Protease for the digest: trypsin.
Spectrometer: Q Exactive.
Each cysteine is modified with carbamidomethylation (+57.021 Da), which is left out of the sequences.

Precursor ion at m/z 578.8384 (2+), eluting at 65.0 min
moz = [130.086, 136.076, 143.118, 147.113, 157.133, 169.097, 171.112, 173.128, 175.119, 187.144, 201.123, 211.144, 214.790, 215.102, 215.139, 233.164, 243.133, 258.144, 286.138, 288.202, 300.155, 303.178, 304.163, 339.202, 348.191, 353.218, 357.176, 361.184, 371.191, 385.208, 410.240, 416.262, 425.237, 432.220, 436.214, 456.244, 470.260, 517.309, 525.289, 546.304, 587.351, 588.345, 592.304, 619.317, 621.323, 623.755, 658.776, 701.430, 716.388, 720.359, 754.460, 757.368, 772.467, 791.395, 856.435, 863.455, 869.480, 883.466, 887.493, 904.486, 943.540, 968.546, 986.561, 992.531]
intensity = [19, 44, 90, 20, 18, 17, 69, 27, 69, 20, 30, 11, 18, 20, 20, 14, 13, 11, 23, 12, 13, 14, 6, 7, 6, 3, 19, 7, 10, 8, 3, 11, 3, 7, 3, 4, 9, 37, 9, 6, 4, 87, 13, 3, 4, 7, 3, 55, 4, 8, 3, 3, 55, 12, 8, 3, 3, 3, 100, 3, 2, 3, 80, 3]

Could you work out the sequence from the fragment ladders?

Given a precursor m/z of 578.8384 and a charge of 2+, the neutral mass equals 1155.662 Da.

Start at 19.018 (water plus a proton) and follow the y series from the C-terminus:
y1 175.119: +156.101 = R
y(n) 303.178: +128.059 = a gap (could be Q, or A + G, in either order)
y(n) 416.262: +113.084 = L/I
y(n) 517.309: +101.047 = T
y(n) 588.345: +71.036 = A
y(n) 701.430: +113.085 = L/I
y(n) 772.467: +71.037 = A
y(n) 887.493: +115.026 = D
y(n) 986.561: +99.068 = V
Delta (MH+ - last y): 170.11 = a gap (could be A + V, or G + L/I, in either order)

b series, N-terminal residue first, counted from a proton (1.007):
b2 171.112: +170.105 = a gap (could be A + V, or G + L/I, in either order)
b4 385.208: +214.096 = a gap (could be D + V, in either order)
b5 456.244: +71.036 = A

Combined: [gap 170.105]VDALATL[gap 128.059]R. These steps give only the mass of each gap. Leu and Ile weigh the same, so both are written L.

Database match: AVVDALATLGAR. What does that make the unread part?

170.105: AV, 170.106 by calculation
128.059: GA, 128.059 by calculation
The peptide's calculated mass is 1155.661 Da.

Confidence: 0.99
Peak identities: y1 at 175.12; y3 at 303.18; y4 at 416.26; y5 at 517.31; y6 at 588.35; y7 at 701.43; y8 at 772.47; y9 at 887.49; y10 at 986.56; b2 at 171.11; b4 at 385.21; b5 at 456.24; y8-H2O at 754.46; y9-H2O at 869.48; y10-H2O at 968.55; a2 at 143.12; internal TL-CO at 187.14; internal VD at 215.10; internal TL at 215.14; internal VDA at 286.14; internal DAL at 300.16; internal DALA at 371.19